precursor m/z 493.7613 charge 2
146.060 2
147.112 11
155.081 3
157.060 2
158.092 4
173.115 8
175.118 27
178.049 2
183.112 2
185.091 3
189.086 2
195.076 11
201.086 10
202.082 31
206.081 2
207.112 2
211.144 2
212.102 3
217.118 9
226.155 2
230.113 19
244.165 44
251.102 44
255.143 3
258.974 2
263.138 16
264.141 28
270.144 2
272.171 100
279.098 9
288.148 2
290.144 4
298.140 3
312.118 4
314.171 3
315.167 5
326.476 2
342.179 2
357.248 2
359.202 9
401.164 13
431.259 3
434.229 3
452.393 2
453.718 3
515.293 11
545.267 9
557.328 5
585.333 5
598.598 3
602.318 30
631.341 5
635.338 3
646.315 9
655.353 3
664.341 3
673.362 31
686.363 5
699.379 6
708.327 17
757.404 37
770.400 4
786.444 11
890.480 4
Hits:
  TQAEAELPK: very high, 98%
Modifications: none | Formula: C42H71N11O16 | Calculated mass: 985.5080 Da | Error: +0.0 ppm | Share of listed intensity explained: 20% | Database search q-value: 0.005 | Precursor neutral mass: 985.508 Da | Stretches of unproven order: T1-Q2, A5-E6
Ion assignments: y1+ (147.11) | b2-H2O+ (212.10) | y2-H2O+ (226.16) | b2+ (230.11) | y2+ (244.17) | y3+ (357.25) | y8-H2O++ (434.23) | y5+ (557.33) | y6+ (686.36) | y7+ (757.40)

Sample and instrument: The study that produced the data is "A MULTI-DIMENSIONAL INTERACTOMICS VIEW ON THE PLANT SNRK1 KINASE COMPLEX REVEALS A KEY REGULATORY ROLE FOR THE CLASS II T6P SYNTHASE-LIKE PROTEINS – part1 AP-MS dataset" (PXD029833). Source organism: Arabidopsis thaliana. enzyme=trypsin.